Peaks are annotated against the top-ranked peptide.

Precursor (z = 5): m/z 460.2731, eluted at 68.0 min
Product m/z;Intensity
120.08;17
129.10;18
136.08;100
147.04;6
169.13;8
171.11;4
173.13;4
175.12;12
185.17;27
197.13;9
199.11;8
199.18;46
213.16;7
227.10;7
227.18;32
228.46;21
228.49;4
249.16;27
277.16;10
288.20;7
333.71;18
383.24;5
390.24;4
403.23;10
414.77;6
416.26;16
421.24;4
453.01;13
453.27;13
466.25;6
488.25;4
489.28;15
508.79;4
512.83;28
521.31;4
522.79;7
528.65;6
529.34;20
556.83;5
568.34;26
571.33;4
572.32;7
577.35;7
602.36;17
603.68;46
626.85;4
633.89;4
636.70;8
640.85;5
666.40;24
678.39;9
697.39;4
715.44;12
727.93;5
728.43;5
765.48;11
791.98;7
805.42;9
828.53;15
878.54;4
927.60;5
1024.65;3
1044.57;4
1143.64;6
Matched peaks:
y1 +R: 175.12
y3 +IQ: 416.26
y4 +L: 529.34
y5 +H: 666.40
y5(2+): 333.71
y6 +V: 765.48
y6(2+): 383.24
y8(2+) +YL: 521.31
y9(2+) +A: 556.83
y11(2+) +KD: 678.39
y12(2+) +V: 727.93
y13(2+) +K: 791.98
y14(3+) +E: 571.33
y15(3+) +P: 603.68
y16(3+) +V: 636.70
b2 +YL: 277.16
b3 +L: 390.24
b5-H2O: 568.34
b6-H2O: 697.39
a2: 249.16
int VP-CO: 169.13
int LV-CO: 185.17
int VP: 197.13
int PE-CO: 199.11
int LL-CO: 199.18
int LV: 213.16
int PE: 227.10
int LL: 227.18
Y immonium: 136.08
y12(2+) iso1: 728.43
ID: YLLVPEKVKDAYLVHLIQR
How sure: secure
Chemical formula: C109H177N27O27
Theoretical neutral mass: 2296.3307 Da
Precursor mass error: -0.7 ppm
Bond coverage: 14 of 18
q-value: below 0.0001
Protein match: Probable ATP-dependent RNA helicase DDX49 (DDX49, Q9Y6V7)
Protein positions: 223-241
Measured neutral mass: 2296.329 Da

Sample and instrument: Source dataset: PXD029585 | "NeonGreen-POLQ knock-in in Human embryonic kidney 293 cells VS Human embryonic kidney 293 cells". This one is from Homo sapiens. The peptides result from digestion with trypsin. Precursors were fragmented using HCD; instrument: Orbitrap Exploris 480.